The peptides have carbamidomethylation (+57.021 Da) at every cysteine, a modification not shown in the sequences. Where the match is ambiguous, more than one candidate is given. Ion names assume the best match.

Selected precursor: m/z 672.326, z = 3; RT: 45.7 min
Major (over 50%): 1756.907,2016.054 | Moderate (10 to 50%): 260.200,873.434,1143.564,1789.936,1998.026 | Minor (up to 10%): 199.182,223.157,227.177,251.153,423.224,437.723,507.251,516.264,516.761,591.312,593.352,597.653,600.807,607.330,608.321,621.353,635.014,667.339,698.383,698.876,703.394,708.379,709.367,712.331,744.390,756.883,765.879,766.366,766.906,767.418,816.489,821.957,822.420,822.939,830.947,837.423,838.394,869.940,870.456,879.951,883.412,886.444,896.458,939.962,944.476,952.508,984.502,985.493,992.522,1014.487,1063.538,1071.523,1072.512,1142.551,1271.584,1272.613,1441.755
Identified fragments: 593.352 y5 | 708.379 y6 +D | 837.423 y7 +E | 984.502 y8 +F | 1071.523 y9 +S | 1142.551 y10 +A | 1271.584 y11 +E | 251.153 b2 +HL | 607.330 b5 +EVQ | 744.390 b6 +H | 873.434 b7 +E | 944.476 b8 +A | 516.264 b9²⁺ +S | 1014.487 b9-NH3 | 507.251 b9-H2O²⁺ | 223.157 a2
First choice: HLEVQHEASFEDFVTAR (confidence 99%)
Molecular formula: C89H131N25O29
Calculated monoisotopic mass: 2013.9545 Da
Share of listed intensity explained: 19%
Backbone bonds with an ion: 9 of 16
Protein: Limpet, isoform P (Lmpt, M9PFX9)
Protein positions: 158-174
Organism: Drosophila melanogaster
Precursor neutral mass: 2013.956 Da
Residues whose order the peaks leave open: H1-L2, E3-Q5, F13-R17
Apparently also in the isolation window: LLEQHLEEAHLQLSDIK, charge 3, m/z 672.70; its peaks: 227.177 b2 | 260.200 y2 | 816.489 y7 | 992.522 b8 | 1441.755 b12 | 1756.907 b15 | 1789.936 y15

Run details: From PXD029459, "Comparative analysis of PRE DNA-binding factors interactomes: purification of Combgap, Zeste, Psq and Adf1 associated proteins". Derived from Drosophila melanogaster. Experimental condition: strain: S2 cells; material: nuclear extract; extract: immunoprecipitation eluate. The proteins had been digested by trypsin. Source instrument: Orbitrap Fusion Lumos.